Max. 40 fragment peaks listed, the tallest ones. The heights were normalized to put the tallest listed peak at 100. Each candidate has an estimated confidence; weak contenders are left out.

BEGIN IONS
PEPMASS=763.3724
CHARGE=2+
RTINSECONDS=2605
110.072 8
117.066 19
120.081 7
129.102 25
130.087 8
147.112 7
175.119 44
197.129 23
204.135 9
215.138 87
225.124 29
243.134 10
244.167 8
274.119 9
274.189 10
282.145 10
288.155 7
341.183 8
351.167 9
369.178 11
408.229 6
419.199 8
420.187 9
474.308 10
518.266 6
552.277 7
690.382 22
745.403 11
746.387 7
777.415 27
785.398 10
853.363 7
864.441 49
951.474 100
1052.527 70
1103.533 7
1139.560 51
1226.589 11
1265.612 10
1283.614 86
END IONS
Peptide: EIGSSTSSSSETVVR
How sure: confident, 99%
Modified residues: none
Chemical formula: C60H104N18O28
Calculated mass: 1524.7267 Da
Bonds covered: 11 of 14
Source protein: FERM domain-containing protein 6 (Frmd6, Q8C0V9)
Residues: 503-517
Fragment ions:
m/z 951.474: y(9)
m/z 215.138: a(2)
m/z 1283.614: y(13)
m/z 1052.527: y(10)
m/z 1139.560: y(11)
m/z 864.441: y(8)
m/z 175.119: y(1)
m/z 225.124: b(2)-H2O
m/z 777.415: y(7)
m/z 690.382: y(6)
m/z 369.178: b(4)-H2O
m/z 1226.589: y(12)
m/z 243.134: b(2)
m/z 282.145: b(3)-H2O
m/z 274.189: y(2)
m/z 474.308: y(4)
m/z 1265.612: y(13)-H2O

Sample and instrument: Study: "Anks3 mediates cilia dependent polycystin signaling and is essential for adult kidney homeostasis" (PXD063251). Sample species: Mus musculus. Conditions of this sample: strain: Pkd1 flox/flox; Pax8rtTA; TetOCre; material: primary kidney cell culture; extract: anti-Anks3 immunoprecipitate, 75 kDa gel band. The proteins had been digested by trypsin. MS instrument: Q Exactive Plus.